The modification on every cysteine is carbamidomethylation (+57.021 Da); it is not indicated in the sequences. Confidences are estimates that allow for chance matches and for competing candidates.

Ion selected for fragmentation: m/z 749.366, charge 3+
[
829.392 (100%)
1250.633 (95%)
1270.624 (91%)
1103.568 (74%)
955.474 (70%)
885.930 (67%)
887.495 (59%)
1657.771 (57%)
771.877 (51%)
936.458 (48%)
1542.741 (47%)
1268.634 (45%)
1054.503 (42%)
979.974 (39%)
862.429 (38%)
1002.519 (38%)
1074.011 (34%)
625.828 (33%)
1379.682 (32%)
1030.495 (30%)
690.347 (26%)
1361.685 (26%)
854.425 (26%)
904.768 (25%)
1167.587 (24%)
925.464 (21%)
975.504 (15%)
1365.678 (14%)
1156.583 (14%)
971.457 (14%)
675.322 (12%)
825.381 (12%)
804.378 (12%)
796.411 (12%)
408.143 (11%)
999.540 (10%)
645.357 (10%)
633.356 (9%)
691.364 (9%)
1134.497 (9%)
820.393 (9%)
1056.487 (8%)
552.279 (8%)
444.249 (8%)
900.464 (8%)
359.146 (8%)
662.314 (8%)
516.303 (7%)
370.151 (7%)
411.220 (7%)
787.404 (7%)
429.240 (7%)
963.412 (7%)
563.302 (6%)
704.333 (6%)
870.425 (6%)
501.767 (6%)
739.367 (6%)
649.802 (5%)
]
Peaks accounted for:
- 645.357: y5
- 887.495: y8 +GGK
- 444.249: y8(2+)
- 1002.519: y9 +D
- 501.767: y9(2+)
- 1103.568: y10 +T
- 1250.633: y11 +F
- 625.828: y11(2+)
- 1379.682: y12 +E
- 690.347: y12(2+)
- 1542.741: y13 +Y
- 771.877: y13(2+)
- 1657.771: y14 +D
- 829.392: y14(2+)
- 885.930: y15(2+) +I
- 936.458: y16(2+) +T
- 979.974: y17(2+) +S
- 1030.495: y18(2+) +T
- 1074.011: y19(2+) +S
- 1361.685: y12-18
- 820.393: y14-18(2+)
- 971.457: y17-17(2+)
- 408.143: DYE internal
Candidate: VSTSTIDYEFTDGGKEVELR, 0.99
Modifications: none; Elemental formula: C97H152N24O37; Neutral mass: 2245.076 Da; Specificity: one end was not made by the enzyme

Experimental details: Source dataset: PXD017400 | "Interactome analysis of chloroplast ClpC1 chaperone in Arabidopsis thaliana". The sample was sourced from Arabidopsis thaliana. Digestion: trypsin. What were the spectra measured on? Q Exactive.